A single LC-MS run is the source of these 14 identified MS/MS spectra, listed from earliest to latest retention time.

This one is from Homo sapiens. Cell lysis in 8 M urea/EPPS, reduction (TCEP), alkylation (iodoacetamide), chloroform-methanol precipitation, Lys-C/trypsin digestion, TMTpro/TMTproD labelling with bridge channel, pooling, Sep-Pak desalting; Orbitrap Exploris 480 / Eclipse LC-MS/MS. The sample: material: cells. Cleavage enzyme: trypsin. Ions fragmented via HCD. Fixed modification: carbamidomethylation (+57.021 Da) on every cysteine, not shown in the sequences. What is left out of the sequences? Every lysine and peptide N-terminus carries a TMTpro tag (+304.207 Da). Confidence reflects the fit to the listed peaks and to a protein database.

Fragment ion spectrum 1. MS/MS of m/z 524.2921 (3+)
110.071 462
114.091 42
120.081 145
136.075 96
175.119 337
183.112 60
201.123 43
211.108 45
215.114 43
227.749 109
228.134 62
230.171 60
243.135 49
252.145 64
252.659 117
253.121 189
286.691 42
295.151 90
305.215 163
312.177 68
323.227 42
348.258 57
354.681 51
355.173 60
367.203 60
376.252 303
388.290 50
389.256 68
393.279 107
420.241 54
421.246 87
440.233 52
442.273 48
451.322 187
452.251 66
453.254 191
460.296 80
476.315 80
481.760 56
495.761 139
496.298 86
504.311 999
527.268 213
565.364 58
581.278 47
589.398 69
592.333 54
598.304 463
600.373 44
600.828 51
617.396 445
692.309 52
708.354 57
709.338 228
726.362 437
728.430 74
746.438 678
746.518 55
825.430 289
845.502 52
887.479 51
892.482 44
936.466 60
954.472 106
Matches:
  AQLEVQASQHR (99%)
Explained peaks: b2+ = 504.31, b4+ = 746.44, y5+ = 598.30, Imm-H = 110.07, b3+ = 617.40, y6+ = 726.36, y1+ = 175.12, b1+ = 376.25, y7+ = 825.43, y6-NH3+ = 709.34, y4+ = 527.27, whole tag = 305.22, y8+ = 954.47, y2-NH3+ = 295.15, a2+ = 476.32, b4-H2O+ = 728.43, a3+ = 589.40, y2+ = 312.18, int(VQ) = 228.13, y8-H2O+ = 936.47, y6-NH3++ = 355.17, a1+ = 348.26, y6-H2O+ = 708.35, b5+ = 845.50, y3+ = 440.23, y6-H2O++ = 354.68, int(LE) = 243.14, y5-NH3+ = 581.28, b3-NH3+ = 600.37

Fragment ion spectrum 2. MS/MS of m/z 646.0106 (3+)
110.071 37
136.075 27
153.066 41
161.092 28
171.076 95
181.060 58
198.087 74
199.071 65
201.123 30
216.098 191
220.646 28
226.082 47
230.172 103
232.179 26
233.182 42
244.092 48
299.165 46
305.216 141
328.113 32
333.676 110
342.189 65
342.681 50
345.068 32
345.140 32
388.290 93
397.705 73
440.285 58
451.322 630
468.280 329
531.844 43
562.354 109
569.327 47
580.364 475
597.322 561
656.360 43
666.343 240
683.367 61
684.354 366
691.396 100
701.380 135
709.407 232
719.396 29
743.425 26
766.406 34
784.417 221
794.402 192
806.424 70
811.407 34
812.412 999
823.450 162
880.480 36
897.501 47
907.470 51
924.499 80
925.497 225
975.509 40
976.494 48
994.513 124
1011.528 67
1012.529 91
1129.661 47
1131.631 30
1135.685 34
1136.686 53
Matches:
  YESQLSTNEEK (99%)
Explained peaks: b4+ = 812.41, y1+ = 451.32, b2+ = 597.32, y2+ = 580.36, b3+ = 684.35, b1+ = 468.28, b3-H2O+ = 666.34, y3+ = 709.41, b5+ = 925.50, a4+ = 784.42, b4-H2O+ = 794.40, int(SQ) = 216.10, y4+ = 823.45, whole tag = 305.22, b6-H2O+ = 994.51, y2-H2O+ = 562.35, y3-H2O+ = 691.40, b6+ = 1012.53, y5+ = 924.50, int(SQ-H2O) = 198.09, y4-NH3+ = 806.42, y6+ = 1011.53, a1+ = 440.29, int(NE) = 244.09, int(NE-H2O) = 226.08, a5+ = 897.50, a2+ = 569.33, a3+ = 656.36, int(ESQ) = 345.14, int(LS) = 201.12, Imm-Y = 136.08

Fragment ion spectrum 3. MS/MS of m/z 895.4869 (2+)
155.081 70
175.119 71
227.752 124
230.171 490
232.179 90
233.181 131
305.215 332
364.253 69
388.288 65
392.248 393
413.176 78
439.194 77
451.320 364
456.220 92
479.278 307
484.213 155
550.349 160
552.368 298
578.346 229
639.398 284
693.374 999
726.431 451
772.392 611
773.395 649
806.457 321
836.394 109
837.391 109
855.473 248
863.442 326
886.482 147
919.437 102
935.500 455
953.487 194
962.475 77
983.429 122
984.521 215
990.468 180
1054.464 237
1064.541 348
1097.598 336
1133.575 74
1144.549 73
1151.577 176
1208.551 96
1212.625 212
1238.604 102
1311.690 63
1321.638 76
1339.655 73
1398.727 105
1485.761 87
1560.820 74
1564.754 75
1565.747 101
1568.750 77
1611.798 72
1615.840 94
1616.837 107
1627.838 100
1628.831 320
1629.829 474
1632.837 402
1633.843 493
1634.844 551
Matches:
  SSVDLEESSTK (99%)
Explained peaks: b4+ = 693.37, b6+ = 935.50, y4+ = 726.43, b1+ = 392.25, y1+ = 451.32, b7+ = 1064.54, y7+ = 1097.60, whole tag = 305.22, b5+ = 806.46, b2+ = 479.28, y2+ = 552.37, y3+ = 639.40, y5+ = 855.47, b3+ = 578.35, y6+ = 984.52, y8+ = 1212.63, b8+ = 1151.58, a3+ = 550.35, parent-H2O++ = 886.48, y10+ = 1398.73, b9+ = 1238.60, b10-H2O+ = 1321.64, b10+ = 1339.66, a1+ = 364.25, y9+ = 1311.69

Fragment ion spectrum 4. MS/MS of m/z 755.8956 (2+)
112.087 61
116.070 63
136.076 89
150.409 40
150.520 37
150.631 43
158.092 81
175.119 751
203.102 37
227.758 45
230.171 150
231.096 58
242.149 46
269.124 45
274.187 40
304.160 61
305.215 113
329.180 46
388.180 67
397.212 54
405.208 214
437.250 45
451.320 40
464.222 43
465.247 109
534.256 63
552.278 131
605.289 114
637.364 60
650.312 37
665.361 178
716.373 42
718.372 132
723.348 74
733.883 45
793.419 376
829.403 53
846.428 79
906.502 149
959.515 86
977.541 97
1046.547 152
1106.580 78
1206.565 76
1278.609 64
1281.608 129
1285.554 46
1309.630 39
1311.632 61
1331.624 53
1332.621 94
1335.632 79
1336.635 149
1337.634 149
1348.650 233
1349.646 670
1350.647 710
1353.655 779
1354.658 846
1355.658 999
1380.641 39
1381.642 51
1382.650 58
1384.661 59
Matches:
  CSLQLAETER (99%)
Explained peaks: y1+ = 175.12, b4+ = 793.42, y3+ = 405.21, b3+ = 665.36, y9+ = 1046.55, b5+ = 906.50, y6+ = 718.37, b2+ = 552.28, y5+ = 605.29, whole tag = 305.22, b1+ = 465.25, b6+ = 977.54, y8+ = 959.52, y1-NH3+ = 158.09, y7+ = 846.43, b7+ = 1106.58, y3-NH3+ = 388.18, y4+ = 534.26, y2+ = 304.16, Imm-R-NH3 = 112.09, a3+ = 637.36, y7-NH3+ = 829.40, int(SLQ) = 329.18, a1+ = 437.25

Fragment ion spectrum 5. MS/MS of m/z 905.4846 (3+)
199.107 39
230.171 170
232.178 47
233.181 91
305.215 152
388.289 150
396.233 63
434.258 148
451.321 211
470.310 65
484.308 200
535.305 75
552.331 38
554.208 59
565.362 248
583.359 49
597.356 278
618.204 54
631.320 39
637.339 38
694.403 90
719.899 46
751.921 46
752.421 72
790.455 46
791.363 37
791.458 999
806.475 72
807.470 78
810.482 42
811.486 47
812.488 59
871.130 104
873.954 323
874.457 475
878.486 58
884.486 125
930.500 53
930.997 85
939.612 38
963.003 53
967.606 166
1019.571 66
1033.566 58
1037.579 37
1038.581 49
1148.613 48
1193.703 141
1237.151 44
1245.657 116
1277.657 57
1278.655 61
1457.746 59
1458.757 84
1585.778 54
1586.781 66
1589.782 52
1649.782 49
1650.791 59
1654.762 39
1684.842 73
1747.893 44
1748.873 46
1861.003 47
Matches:
  ETKPEPM(ox)EEDLPENK (99%)
Explained peaks: y4+ = 791.46, b5++ = 597.36, y2+ = 565.36, y1+ = 451.32, b3++ = 484.31, b3+ = 967.61, whole tag = 305.22, b1+ = 434.26, b5+ = 1193.70, y3+ = 694.40, y10-CH4SO+ 13C = 1458.76, b2+ = 535.31, y6+ = 1019.57, y11-CH4SO+ = 1586.78, y4++ = 396.23, y8+ 13C = 1278.66, y10-CH4SO+ = 1457.75, y11+ = 1650.79, y8+ = 1277.66, int(PM(ox)EED) = 618.20, y7+ = 1148.61, a3+ = 939.61

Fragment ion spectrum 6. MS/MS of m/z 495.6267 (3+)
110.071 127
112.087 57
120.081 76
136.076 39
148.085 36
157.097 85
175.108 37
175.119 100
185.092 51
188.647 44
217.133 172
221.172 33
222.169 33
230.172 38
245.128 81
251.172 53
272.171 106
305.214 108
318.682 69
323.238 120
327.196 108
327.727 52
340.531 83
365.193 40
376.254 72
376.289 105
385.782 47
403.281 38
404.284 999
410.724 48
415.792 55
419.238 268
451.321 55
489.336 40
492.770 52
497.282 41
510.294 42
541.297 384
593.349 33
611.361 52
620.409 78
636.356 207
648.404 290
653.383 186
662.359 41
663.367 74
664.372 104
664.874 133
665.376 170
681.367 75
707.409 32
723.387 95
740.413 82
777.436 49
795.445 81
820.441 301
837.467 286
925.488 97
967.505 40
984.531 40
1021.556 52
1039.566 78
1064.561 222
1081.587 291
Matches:
  VPFPSPQRPR (99%)
Explained peaks: b1+ = 404.28, y9++ = 541.30, y7-NH3+ = 820.44, y9+ = 1081.59, b3+ = 648.40, y7+ = 837.47, y7++ = 419.24, y9-NH3+ = 1064.56, y5-NH3+ = 636.36, y5+ = 653.38, int(PF-CO) = 217.13, y5++ = 327.20, whole tag = 305.21, y2+ = 272.17, a1+ = 376.29, y1+ = 175.12, y6-NH3+ = 723.39, int(PS-CO) = 157.10, y6+ = 740.41, int(PF) = 245.13, a3+ = 620.41, Imm-F = 120.08, y5-NH3++ = 318.68, Imm-R-NH3 = 112.09, y8++ = 492.77, int(PS) = 185.09, y7-NH3++ = 410.72, y8+ = 984.53, y8-NH3+ = 967.51

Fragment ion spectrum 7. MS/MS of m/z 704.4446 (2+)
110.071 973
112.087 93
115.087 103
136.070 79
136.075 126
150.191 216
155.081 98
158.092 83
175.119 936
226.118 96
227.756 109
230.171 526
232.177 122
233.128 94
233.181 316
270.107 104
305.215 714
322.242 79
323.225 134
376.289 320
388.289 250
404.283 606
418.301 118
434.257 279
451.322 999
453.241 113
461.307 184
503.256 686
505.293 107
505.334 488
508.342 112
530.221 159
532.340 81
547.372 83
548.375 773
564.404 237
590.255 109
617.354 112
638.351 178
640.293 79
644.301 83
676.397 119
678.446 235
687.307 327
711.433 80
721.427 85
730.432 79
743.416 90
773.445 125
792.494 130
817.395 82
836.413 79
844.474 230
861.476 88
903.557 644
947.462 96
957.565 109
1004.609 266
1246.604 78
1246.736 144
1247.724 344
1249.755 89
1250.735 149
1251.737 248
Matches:
  VTPQNLK (95%)
Explained peaks: y1+ = 451.32, whole tag = 305.22, y5+ = 903.56, b1+ = 404.28, b2+ = 505.33, a1+ = 376.29, y6+ = 1004.61, y2+ = 564.40, y3+ = 678.45, b5+ = 844.47, b6+ = 957.57, y2-NH3+ = 547.37, b4+ = 730.43

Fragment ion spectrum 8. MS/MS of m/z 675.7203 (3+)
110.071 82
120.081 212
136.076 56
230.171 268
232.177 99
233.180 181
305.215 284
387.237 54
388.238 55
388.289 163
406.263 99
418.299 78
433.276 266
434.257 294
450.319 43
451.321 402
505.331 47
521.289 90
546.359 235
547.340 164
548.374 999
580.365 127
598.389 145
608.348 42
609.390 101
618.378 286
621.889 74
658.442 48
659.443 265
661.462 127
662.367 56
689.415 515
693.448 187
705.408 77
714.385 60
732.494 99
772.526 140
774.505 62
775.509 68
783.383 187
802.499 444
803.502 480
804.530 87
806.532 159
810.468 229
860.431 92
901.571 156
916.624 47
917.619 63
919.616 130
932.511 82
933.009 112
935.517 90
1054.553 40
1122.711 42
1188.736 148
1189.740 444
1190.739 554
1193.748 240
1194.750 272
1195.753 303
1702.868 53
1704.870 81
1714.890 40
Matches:
  TDFDKPDFK (90%)
Explained peaks: y1+ = 451.32, whole tag = 305.22, y4+ = 810.47, Imm-F = 120.08, b4+ = 783.38, y2+ = 598.39, b1+ = 406.26, b2+ = 521.29, y5++ = 621.89, b7++ = 714.39, b5++ = 608.35

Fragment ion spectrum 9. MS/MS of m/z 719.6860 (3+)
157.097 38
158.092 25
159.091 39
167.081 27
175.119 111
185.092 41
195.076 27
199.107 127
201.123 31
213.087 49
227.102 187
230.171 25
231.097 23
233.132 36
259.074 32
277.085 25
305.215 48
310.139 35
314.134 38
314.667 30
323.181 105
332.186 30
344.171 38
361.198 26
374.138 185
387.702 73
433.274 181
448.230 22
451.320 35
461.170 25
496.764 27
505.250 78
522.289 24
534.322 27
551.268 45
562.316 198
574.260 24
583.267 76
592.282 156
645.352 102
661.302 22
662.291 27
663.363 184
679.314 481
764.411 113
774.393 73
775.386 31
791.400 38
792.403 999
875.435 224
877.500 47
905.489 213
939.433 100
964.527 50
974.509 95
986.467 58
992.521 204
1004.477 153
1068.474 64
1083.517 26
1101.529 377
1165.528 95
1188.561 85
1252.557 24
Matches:
  QETELSPEM(ox)ISSGSWR (98%)
Explained peaks: b4+ = 792.40, y6+ = 679.31, y10-CH4SO+ = 1101.53, y8-CH4SO+ = 875.44, b5+ = 905.49, b6+ = 992.52, b2+ = 562.32, int(PE) = 227.10, int(PEM(ox)) = 374.14, b3+ = 663.36, b1+ = 433.27, y5+ = 592.28, y9-CH4SO+ = 1004.48, int(PE-CO) = 199.11, a4+ = 764.41, y1+ = 175.12, b3-H2O+ = 645.35, y8+ = 939.43, y10+ = 1165.53, b6-H2O+ = 974.51, y11-CH4SO+ = 1188.56, y4+ = 505.25, y10++ = 583.27, b4-H2O+ = 774.39, y9+ = 1068.47, a6+ = 964.53, int(ET-H2O) = 213.09, whole tag = 305.22, y10-CH4SO++ = 551.27, int(SP) = 185.09, Imm-W = 159.09, y2-NH3+ = 344.17, int(SP-CO) = 157.10, int(SPE) = 314.13, int(EM(ox)-H2O) = 259.07, int(LS) = 201.12, a2+ = 534.32, y6-NH3+ = 662.29, int(SP-H2O) = 167.08, y2+ = 361.20, int(EM(ox)) = 277.09, y1-NH3+ = 158.09, int(SPEM(ox)) = 461.17, y11+ = 1252.56, y10-H2O++ = 574.26, int(ET) = 231.10, y6-H2O+ = 661.30, y3+ = 448.23

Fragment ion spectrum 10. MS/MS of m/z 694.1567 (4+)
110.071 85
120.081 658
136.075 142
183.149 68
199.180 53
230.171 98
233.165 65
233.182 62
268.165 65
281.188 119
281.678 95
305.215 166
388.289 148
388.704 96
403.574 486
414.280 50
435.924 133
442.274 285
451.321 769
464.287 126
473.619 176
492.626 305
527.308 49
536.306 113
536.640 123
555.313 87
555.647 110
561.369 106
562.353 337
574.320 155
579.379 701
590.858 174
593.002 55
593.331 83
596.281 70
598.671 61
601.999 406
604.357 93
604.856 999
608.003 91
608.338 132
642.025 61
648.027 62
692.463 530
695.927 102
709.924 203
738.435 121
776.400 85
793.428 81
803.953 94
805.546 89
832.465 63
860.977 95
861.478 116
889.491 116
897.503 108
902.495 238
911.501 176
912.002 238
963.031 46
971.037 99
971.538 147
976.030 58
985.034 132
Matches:
  HYGNKPIGMGGTFIIQK (99%)
Explained peaks: b5++ = 604.86, y1+ = 451.32, y2+ = 579.38, Imm-F = 120.08, y3+ = 692.46, b5+++ = 403.57, y2-NH3+ = 562.35, b8+++ = 492.63, b1+ = 442.27, b12++ 13C = 912.00, b12-H2O++ = 902.50, b7++ = 709.92, b12++ = 911.50, b7+++ = 473.62, whole tag = 305.22, b11+++ = 574.32, Imm-Y = 136.08, b6+++ = 435.92, b12+++ 13C = 608.34, b13++ = 985.03, b9+++ 13C = 536.64, b8++ = 738.44, b11++ 13C = 861.48, b9+++ = 536.31, b10+++ 13C = 555.65, y2-H2O+ = 561.37, b4++ = 388.70, y2-NH3++ = 281.68, b11++ = 860.98, b9++ = 803.95, b12+++ = 608.00, y4+ = 805.55, b10+++ = 555.31, Imm-H = 110.07, b4+ = 776.40, int(PIG) = 268.17, b10++ = 832.47, b13-H2O++ = 976.03, a1+ = 414.28

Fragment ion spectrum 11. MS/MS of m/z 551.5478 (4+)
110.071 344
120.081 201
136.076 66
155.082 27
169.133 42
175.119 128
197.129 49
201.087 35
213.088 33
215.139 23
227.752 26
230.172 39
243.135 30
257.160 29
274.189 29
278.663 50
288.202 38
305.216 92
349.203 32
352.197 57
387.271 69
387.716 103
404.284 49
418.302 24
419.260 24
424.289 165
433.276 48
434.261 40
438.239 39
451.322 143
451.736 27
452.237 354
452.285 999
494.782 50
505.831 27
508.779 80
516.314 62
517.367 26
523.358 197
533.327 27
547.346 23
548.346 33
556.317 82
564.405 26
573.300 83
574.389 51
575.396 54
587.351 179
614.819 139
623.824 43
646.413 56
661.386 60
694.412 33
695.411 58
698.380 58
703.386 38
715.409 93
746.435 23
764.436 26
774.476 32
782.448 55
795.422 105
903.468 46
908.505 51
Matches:
  NHFAEIETELQAELVR (99%)
Explained peaks: b5++ = 452.24, Imm-H = 110.07, Imm-F = 120.08, y5+ = 587.35, b8-H2O++ = 614.82, y1+ = 175.12, b4++ = 387.72, y6+ = 715.41, whole tag = 305.22, b7++ = 573.30, b2+ = 556.32, b6++ = 508.78, y3+ = 387.27, y4+ = 516.31, y6-NH3+ = 698.38, b3++ = 352.20, b2++ = 278.66, b5+ = 903.47, b8++ = 623.82, b3+ = 703.39, int(AE) = 201.09, y6-H2O++ = 349.20, int(EI) = 243.14, y2-NH3+ = 257.16, y2+ = 274.19, b1+ = 419.26, int(EI-CO) = 215.14

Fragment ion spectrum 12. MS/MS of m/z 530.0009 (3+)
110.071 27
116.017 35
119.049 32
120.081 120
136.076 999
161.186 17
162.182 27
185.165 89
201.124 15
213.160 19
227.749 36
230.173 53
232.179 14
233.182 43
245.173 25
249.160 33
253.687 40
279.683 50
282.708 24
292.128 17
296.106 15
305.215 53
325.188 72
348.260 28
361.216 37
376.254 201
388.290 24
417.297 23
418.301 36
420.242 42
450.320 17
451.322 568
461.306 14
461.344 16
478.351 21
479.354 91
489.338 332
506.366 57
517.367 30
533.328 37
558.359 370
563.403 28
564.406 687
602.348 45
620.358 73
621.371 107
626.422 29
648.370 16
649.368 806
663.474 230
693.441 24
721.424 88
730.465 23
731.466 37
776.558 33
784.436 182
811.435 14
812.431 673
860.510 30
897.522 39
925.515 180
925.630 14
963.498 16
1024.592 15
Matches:
  ALCYLVLK (99%)
Explained peaks: Imm-Y = 136.08, b3+ = 649.37, y2+ = 564.41, b4+ = 812.43, y1+ = 451.32, b2+ = 489.34, y3+ = 663.47, b1+ = 376.25, a4+ = 784.44, b5+ = 925.52, a3+ = 621.37, int(LV-CO) = 185.17, whole tag = 305.22, a5+ = 897.52, y4+ = 776.56, a1+ = 348.26, y2++ = 282.71, int(LV) = 213.16, a2+ = 461.34, b6+ = 1024.59

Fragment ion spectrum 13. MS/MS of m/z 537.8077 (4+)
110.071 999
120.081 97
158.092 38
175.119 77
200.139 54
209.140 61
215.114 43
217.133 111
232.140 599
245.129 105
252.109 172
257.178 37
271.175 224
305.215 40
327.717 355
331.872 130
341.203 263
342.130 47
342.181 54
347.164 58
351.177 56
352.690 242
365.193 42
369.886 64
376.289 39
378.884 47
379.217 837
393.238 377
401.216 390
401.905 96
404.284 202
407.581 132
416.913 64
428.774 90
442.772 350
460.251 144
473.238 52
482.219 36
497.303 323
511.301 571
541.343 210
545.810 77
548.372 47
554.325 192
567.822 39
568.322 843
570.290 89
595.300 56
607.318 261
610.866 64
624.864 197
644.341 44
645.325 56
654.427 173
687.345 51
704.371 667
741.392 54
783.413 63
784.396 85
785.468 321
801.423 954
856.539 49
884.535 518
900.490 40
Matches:
  VHLMVHNLVPPFLDGR (99%)
Explained peaks: Imm-H = 110.07, y7+ = 801.42, b7++ = 568.32, b7+++ = 379.22, y6+ = 704.37, y2+ = 232.14, b6++ = 511.30, b5+ = 884.54, y7++ = 401.22, b4++ = 393.24, b3++ = 327.72, b5++ = 442.77, b4+ = 785.47, b6+++ = 341.20, y5+ = 607.32, y6++ = 352.69, b2++ = 271.18, b2+ = 541.34, b1+ = 404.28, b8++ = 624.86, b3+ = 654.43, int(HN) = 252.11, y4+ = 460.25, int(PF-CO) = 217.13, int(PF) = 245.13, Imm-F = 120.08, int(PPFLD) = 570.29, y7-NH3+ = 784.40, y1+ = 175.12, b8+++ = 416.91, y7-H2O+ = 783.41, y3+ = 347.16, int(VHN) = 351.18, int(PPF) = 342.18, int(PFLD) = 473.24, y6-NH3+ = 687.35, a5+ = 856.54, y2-NH3+ = 215.11, int(HNL) = 365.19, y8+ = 900.49, whole tag = 305.22, a1+ = 376.29, y1-NH3+ = 158.09, int(MVHN) = 482.22

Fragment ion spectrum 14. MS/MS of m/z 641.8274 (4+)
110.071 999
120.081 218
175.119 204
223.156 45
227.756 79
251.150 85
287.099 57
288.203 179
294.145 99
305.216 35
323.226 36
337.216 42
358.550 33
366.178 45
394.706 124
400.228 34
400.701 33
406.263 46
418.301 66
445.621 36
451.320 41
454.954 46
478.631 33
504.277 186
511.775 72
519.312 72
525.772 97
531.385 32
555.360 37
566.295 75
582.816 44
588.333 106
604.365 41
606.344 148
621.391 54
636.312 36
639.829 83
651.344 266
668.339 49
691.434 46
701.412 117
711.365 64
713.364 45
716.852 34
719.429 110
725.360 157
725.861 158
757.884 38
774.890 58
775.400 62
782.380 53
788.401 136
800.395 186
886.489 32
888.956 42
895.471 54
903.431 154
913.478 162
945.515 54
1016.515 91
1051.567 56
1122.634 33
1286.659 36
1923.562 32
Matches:
  TCFSLHLDGNVLDHFSELR (99%)
Explained peaks: Imm-H = 110.07, y5+ = 651.34, Imm-F = 120.08, y1+ = 175.12, y4+ = 504.28, b4+ = 800.40, y2+ = 288.20, b5+ = 913.48, b10++ 13C = 725.86, b10++ = 725.36, y7+ = 903.43, y6+ = 788.40, y6++ = 394.71, b6++ = 525.77, y8+ = 1016.52, int(LH) = 251.15, b8++ = 639.83, b2+ = 566.30, b11++ = 774.89, int(DGN) = 287.10, b5-H2O+ = 895.47, b4-H2O+ = 782.38, b9++ = 668.34, b1+ = 406.26, int(LH-CO) = 223.16, int(HLD) = 366.18, b3+ = 713.36, b13++ = 888.96, y13++ = 757.88, y11+ = 1286.66, whole tag = 305.22, b10-NH3++ = 716.85